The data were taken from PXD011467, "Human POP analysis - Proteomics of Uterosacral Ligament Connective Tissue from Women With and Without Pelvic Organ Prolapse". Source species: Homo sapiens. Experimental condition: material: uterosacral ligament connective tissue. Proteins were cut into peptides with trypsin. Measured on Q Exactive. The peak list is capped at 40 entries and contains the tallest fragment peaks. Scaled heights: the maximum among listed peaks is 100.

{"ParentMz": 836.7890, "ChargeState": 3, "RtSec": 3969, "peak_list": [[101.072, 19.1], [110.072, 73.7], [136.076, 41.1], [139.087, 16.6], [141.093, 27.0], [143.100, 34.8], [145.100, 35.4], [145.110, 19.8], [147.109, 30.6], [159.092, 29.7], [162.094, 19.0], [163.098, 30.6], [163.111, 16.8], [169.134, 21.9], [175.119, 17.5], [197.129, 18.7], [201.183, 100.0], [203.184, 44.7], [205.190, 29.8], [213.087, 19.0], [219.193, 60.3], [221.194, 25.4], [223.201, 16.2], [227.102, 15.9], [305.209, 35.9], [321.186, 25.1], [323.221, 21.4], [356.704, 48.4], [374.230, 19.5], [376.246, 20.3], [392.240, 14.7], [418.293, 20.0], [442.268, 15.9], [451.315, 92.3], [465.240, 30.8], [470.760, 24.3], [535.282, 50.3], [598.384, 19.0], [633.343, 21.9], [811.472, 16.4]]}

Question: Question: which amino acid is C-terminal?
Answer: K (lysine).

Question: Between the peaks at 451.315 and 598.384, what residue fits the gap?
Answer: Peak-to-peak difference 147.069; matches phenylalanine (F), residue mass 147.068.

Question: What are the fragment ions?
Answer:
451.315 y1
598.384 y2
442.268 b1
321.186 b3++
356.704 b4++
811.472 b5
470.760 b6++
535.282 b7++
633.343 b9-H2O++
101.072 immonium Q
110.072 immonium H
305.209 cleaved tag

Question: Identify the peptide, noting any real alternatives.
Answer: [+304.2054]-HAQAVEELTEQLEQFK[+304.2054]
Estimated confidence: 99%

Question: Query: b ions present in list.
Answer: b1, b3, b4, b5, b6 and b7.

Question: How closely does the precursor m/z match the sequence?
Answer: Theoretical m/z = 836.7900, thus error = -1.2 ppm.